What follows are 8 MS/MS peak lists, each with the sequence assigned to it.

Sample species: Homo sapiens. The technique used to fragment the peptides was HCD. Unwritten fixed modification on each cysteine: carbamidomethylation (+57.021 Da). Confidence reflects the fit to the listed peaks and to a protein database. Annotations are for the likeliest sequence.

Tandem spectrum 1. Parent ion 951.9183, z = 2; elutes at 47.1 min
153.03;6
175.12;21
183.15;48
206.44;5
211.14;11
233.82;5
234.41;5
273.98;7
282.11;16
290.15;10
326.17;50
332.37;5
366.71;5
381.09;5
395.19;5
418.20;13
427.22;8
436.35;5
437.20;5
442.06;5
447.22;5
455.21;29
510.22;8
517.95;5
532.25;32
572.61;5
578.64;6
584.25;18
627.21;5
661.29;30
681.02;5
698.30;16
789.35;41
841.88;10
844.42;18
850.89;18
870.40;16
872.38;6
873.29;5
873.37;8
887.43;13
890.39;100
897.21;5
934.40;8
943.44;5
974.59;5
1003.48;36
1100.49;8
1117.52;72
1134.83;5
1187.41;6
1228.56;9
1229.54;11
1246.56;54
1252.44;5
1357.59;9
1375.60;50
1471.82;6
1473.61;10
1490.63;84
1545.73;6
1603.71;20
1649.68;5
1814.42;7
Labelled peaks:
- y1+, 175.12
- y2+, 290.15
- y3+, 418.20
- y4+, 532.25
- y5+, 661.29
- y6+, 789.35
- y7+, 890.39
- y8+, 1003.48
- y9+, 1117.52
- y10+, 1246.56
- y11+, 1375.60
- y12+, 1490.63
- y13+, 1603.71
- y14++, 850.89
- y7-H2O+, 872.38
- y7-NH3+, 873.37
- y9-NH3+, 1100.49
- y10-H2O+, 1228.56
- y10-NH3+, 1229.54
- y11-H2O+, 1357.59
- y12-NH3+, 1473.61
- y14-H2O++, 841.88
- b3-H2O+, 282.11
- b4-H2O+, 395.19
- b5-H2O+, 510.22
- internal PL-CO, 183.15
- internal PL, 211.14
- internal PLD, 326.17
- internal PLDE, 455.21
- internal PLDEE, 584.25
- internal PLDEEN, 698.30
Putative peptide: N(+0.98)SPLDEENLTQENQDR
Probability correct: 99%
Mods: deamidation on N1 | Protein: Alpha-1-antichymotrypsin (SERPINA3, P01011) | Taxon: Homo sapiens | Observed mass: 1901.822 Da

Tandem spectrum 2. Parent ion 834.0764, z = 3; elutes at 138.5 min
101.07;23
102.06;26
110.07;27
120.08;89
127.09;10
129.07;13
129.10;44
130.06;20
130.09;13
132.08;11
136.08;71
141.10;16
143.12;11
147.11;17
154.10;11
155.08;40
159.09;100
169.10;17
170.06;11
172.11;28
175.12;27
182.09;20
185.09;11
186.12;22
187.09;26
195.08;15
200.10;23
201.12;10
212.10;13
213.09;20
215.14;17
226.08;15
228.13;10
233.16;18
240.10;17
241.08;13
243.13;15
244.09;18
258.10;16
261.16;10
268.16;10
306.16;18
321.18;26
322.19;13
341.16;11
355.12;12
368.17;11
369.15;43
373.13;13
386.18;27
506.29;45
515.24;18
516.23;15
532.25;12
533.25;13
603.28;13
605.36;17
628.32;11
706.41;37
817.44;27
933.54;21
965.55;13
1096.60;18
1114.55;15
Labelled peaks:
- y5+, 506.29
- y6+, 605.36
- y7+, 706.41
- y9+, 933.54
- y10+, 1096.60
- b2+, 200.10
- b3+, 386.18
- b4+, 533.25
- y2-H2O+, 186.12
- y8-NH3+, 817.44
- b2-H2O+, 182.09
- b3-H2O+, 368.17
- b3-NH3+, 369.15
- b4-H2O+, 515.24
- b4-NH3+, 516.23
- b5-H2O+, 628.32
- a1+, 101.07
- a2+, 172.11
- internal TV, 201.12
- internal IE-CO, 215.14
- internal EN-H2O, 226.08
- internal VQ, 228.13
- internal FI-CO, 233.16
- internal IE, 243.13
- internal EN, 244.09
- internal FI, 261.16
- E immonium, 102.06
- F immonium, 120.08
- Y immonium, 136.08
- W immonium, 159.09
Putative peptide: QAWFIENEEQEYVQTVKSSKG
Probability correct: 90%
Mods: none | Protein: Annexin A1 (ANXA1, P04083) | Taxon: Homo sapiens | Observed mass: 2499.207 Da

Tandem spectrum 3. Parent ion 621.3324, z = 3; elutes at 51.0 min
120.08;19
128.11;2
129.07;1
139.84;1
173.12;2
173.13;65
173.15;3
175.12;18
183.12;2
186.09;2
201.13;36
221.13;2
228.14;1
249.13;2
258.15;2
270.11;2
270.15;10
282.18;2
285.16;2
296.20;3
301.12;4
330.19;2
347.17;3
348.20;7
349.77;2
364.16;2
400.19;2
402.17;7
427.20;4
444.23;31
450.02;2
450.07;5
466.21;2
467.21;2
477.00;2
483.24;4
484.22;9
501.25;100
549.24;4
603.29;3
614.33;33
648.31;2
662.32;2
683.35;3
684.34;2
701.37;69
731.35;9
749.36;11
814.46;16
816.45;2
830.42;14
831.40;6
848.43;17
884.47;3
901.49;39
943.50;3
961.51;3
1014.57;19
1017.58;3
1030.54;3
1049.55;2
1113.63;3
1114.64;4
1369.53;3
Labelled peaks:
- y1+, 175.12
- y3+, 347.17
- y4+, 444.23
- y5+, 501.25
- y6+, 614.33
- y7+, 701.37
- y8+, 814.46
- y9+, 901.49
- y10+, 1014.57
- b2+, 201.13
- b3+, 348.20
- b7+, 749.36
- b8+, 848.43
- b9+, 961.51
- y4-NH3+, 427.20
- y5-H2O+, 483.24
- y5-NH3+, 484.22
- y7-NH3+, 684.34
- b2-H2O+, 183.12
- b7-H2O+, 731.35
- b8-H2O+, 830.42
- b8-NH3+, 831.40
- b9-H2O+, 943.50
- b10-H2O+, 1030.54
- a2+, 173.13
- internal GQ, 186.09
- internal FT-CO, 221.13
- internal QV, 228.14
- internal FT, 249.13
- internal SLG, 258.15
- internal PGD, 270.11
- internal GQV, 285.16
- internal DGQ, 301.12
- internal FTD, 364.16
- internal DGQV, 400.19
- internal TDGQ, 402.17
- F immonium, 120.08
Putative peptide: SLFTDGQVLSISLGPGDR
Probability correct: 99%
Mods: none | Protein: SLAM family member 8 (SLAMF8, Q9P0V8) | Taxon: Homo sapiens | Observed mass: 1860.975 Da

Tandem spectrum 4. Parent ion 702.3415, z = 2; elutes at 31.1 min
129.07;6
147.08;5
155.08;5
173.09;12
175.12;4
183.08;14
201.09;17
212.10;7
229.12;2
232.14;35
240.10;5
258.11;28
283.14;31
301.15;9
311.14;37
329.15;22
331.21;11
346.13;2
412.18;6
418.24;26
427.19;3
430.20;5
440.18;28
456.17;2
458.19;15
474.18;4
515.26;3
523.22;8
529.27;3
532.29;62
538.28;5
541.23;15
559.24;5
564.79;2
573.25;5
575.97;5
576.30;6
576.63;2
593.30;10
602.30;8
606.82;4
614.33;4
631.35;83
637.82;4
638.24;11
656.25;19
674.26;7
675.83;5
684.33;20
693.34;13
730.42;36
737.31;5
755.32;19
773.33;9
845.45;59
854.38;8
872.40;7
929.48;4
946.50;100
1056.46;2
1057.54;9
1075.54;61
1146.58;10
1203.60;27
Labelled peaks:
- y1+, 175.12
- y2+, 232.14
- y3+, 331.21
- y4+, 418.24
- y5+, 532.29
- y6+, 631.35
- y7+, 730.42
- y8+, 845.45
- y9+, 946.50
- y10+, 1075.54
- y10++, 538.28
- y11+, 1146.58
- y12+, 1203.60
- y12++, 602.30
- y13++, 637.82
- b2+, 201.09
- b3+, 258.11
- b4+, 329.15
- b5+, 458.19
- b6+, 559.24
- b7+, 674.26
- b8+, 773.33
- b9+, 872.40
- y5-NH3+, 515.26
- y6-NH3+, 614.33
- y10-H2O+, 1057.54
- y10-H2O++, 529.27
- y11-H2O++, 564.79
- y12-H2O++, 593.30
- b2-H2O+, 183.08
- b3-H2O+, 240.10
- b4-H2O+, 311.14
- b5-H2O+, 440.18
- b6-H2O+, 541.23
- b7-H2O+, 656.25
- b8-H2O+, 755.32
- b9-H2O+, 854.38
- a2+, 173.09
- a4+, 301.15
- a5+, 430.20
- precursor-H2O++, 693.34
- internal AG, 129.07
- internal ETD, 346.13
Putative peptide: EAGAETDVVNSVGR
Probability correct: 99%
Mods: none | Protein: Ankyrin repeat and MYND domain-containing protein 2 (ANKMY2, Q8IV38) | Taxon: Homo sapiens | Observed mass: 1402.668 Da

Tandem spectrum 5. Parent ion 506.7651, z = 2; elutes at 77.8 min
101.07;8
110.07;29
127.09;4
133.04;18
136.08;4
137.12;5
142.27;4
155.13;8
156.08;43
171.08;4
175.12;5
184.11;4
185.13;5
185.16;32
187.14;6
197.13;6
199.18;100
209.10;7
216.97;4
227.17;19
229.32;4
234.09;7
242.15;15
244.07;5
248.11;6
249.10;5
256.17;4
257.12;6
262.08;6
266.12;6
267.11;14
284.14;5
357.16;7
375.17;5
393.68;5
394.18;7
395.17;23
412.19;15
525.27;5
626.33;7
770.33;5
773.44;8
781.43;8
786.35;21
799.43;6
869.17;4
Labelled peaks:
- y1+, 156.08
- y2+, 284.14
- y3+, 412.19
- y4+, 525.27
- y5+, 626.33
- y6+, 786.35
- y6++, 393.68
- b2+, 227.17
- y2-H2O+, 266.12
- y2-NH3+, 267.11
- y3-H2O+, 394.18
- y3-NH3+, 395.17
- a2+, 199.18
- internal CT-CO, 234.09
- internal IQ, 242.15
- internal CT-H2O, 244.07
- internal QQ, 257.12
- internal CT, 262.08
- internal ICT-H2O, 357.16
- internal ICT, 375.17
- Q immonium, 101.07
- H immonium, 110.07
- C(cam) immonium, 133.04
Putative peptide: LICTIQQH
Probability correct: 99%
Mods: only the fixed ones | Protein: Gem-associated protein 5 (GEMIN5, Q8TEQ6) | Taxon: Homo sapiens | Observed mass: 1011.516 Da

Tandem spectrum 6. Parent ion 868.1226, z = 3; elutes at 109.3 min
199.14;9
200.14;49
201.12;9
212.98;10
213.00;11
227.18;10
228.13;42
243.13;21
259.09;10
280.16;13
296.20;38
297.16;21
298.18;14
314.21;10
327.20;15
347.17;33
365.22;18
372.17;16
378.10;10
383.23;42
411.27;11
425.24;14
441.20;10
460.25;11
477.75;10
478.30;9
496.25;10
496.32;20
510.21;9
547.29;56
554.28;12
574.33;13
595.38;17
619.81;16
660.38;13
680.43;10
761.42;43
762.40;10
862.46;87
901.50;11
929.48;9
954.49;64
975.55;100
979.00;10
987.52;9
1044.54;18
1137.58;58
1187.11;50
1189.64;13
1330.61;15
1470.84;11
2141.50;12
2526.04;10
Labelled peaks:
- y3+, 347.17
- y4+, 460.25
- y5+, 547.29
- y6+, 660.38
- y7+, 761.42
- y8+, 862.46
- y9+, 975.55
- y11+, 1189.64
- b2+, 199.14
- b3+, 296.20
- b5+, 496.32
- b7+, 680.43
- b5-H2O+, 478.30
- internal VPT-H2O, 280.16
- internal VPT, 298.18
- internal TVL, 314.21
- internal DM(+15.99)D, 378.10
- internal PTVLAL, 595.38
Putative peptide: VVPTVLALGSDVDM(+15.99)DVLTTLSLGDR
Probability correct: 99%
Mods: oxidation on M14 | Protein: Collagen alpha-2(VI) chain (COL6A2, P12110) | Taxon: Homo sapiens | Observed mass: 2601.346 Da

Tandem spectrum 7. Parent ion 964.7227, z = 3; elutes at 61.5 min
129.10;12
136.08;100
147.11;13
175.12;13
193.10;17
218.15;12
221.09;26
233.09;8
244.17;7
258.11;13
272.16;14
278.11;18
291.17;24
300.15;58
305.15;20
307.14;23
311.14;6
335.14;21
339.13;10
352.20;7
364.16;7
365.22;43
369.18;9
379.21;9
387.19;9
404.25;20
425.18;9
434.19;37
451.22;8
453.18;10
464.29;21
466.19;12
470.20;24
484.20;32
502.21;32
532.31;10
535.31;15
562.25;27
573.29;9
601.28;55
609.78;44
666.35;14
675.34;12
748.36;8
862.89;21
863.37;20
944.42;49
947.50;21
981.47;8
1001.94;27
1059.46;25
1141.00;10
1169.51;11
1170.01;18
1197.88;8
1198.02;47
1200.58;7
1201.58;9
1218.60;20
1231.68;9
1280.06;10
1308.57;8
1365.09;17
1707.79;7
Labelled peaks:
- y1+, 175.12
- y3+, 379.21
- y4+, 535.31
- y11++, 609.78
- b2+, 221.09
- b3+, 278.11
- b4+, 335.14
- y11-NH3++, 601.28
- a2+, 193.10
- a4+, 307.14
- internal GYGF, 425.18
- Y immonium, 136.08
Putative peptide: YGGGYGGYDDYGGYNDGYGFGSDRFGR
Probability correct: 90%
Mods: none | Protein: Heterogeneous nuclear ribonucleoprotein H2 (HNRNPH2, P55795) | Taxon: Homo sapiens | Observed mass: 2891.146 Da

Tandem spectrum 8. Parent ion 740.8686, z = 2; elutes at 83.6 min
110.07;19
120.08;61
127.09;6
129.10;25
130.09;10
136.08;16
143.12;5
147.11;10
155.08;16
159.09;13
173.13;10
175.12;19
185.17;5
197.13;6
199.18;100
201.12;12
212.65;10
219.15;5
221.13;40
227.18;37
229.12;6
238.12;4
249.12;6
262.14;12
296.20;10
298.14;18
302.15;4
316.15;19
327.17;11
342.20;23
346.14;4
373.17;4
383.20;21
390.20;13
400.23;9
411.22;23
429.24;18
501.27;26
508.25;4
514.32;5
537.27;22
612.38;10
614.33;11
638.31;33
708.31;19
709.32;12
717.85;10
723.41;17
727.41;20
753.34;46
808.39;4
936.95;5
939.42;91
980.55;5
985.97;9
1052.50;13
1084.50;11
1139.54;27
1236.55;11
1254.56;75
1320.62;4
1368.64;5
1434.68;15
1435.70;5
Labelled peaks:
- y1+, 147.11
- y2+, 262.14
- y3+, 390.20
- y4+, 537.27
- y5+, 638.31
- y6+, 753.34
- y7+, 939.42
- y8+, 1052.50
- y9+, 1139.54
- y10+, 1254.56
- b2+, 227.18
- b3+, 342.20
- b4+, 429.24
- y1-H2O+, 129.10
- y1-NH3+, 130.09
- y3-NH3+, 373.17
- y10-H2O+, 1236.55
- b4-H2O+, 411.22
- a2+, 199.18
- internal SL-CO, 173.13
- internal SL, 201.12
- internal TF-CO, 221.13
- internal LD, 229.12
- internal TF, 249.12
- internal LDS-H2O, 298.14
- internal LDS, 316.15
- F immonium, 120.08
- W immonium, 159.09
Putative peptide: LLDSLWDTFQN(+0.98)K
Probability correct: 98%
Mods: deamidation on N11 | Protein: Collagen alpha-6(VI) chain (COL6A6, A6NMZ7) | Taxon: Homo sapiens | Observed mass: 1479.723 Da